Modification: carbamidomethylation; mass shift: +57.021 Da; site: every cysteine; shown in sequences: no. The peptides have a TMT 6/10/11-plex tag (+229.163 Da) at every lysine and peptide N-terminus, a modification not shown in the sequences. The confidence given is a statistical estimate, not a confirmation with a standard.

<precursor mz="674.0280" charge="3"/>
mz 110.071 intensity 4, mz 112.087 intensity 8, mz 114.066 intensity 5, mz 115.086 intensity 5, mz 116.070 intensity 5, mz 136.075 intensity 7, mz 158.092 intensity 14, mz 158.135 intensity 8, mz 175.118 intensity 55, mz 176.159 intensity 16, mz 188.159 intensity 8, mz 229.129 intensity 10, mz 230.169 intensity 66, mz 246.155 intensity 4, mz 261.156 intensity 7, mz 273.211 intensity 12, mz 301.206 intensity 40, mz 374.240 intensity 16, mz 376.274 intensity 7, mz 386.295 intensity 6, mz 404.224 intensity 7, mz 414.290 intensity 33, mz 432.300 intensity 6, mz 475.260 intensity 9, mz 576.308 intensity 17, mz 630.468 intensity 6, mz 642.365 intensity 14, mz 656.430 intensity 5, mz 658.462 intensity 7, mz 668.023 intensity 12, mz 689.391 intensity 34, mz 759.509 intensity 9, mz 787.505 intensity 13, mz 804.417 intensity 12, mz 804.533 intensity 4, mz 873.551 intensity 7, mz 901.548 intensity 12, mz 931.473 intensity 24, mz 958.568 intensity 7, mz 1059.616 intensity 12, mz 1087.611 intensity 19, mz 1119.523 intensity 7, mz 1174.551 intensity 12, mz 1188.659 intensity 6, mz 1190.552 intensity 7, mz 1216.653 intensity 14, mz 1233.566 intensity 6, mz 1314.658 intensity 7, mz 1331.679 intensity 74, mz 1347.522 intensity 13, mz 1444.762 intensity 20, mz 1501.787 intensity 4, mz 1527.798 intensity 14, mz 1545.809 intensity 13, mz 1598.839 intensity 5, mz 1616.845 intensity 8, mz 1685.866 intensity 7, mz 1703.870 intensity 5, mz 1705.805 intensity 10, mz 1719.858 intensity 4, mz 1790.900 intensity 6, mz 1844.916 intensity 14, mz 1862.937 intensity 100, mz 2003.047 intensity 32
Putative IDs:
1. AKENGEEDITASAAR [confident]
Molecular formula: C78[13C]8H144N22[15N]2O31 | Calculated monoisotopic mass: 2019.0638 Da | Explained intensity: 61% | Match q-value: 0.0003 | Source protein: Spectrin beta chain (NEMVEDRAFT_v1g165235, A7S1C0) | Precursor neutral mass: 2019.062 Da | Order not fixed by the main ion series: none
Peak labels:
112.087  immonium R-NH3
158.092  y1-NH3+
175.118  y1+
229.129  y2-NH3+
230.169  whole tag
246.155  y2+
273.211  a1+
301.206  b1+
404.224  y4+
475.260  y5+
576.308  y6+
630.468  a2+
658.462  b2+
668.023  precursor-H2O+++
689.391  y7+
759.509  a3+
787.505  b3+
804.417  y8+
873.551  a4+
901.548  b4+
958.568  b5+
1059.616  a6+
1087.611  b6+
1119.523  y11+
1188.659  a7+
1216.653  b7+
1233.566  y12+
1314.658  b8-NH3+
1331.679  b8+
1444.762  b9+
1527.798  b10-H2O+
1545.809  b10+
1598.839  b11-H2O+
1616.845  b11+
1685.866  b12-H2O+
1703.870  b12+
1719.858  y14+

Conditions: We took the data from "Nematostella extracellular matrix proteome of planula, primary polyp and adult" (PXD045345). Taxonomy: Nematostella vectensis. Sample conditions: material: decellularized mesoglea (extracellular matrix). Protease: trypsin. Data were collected on Q Exactive.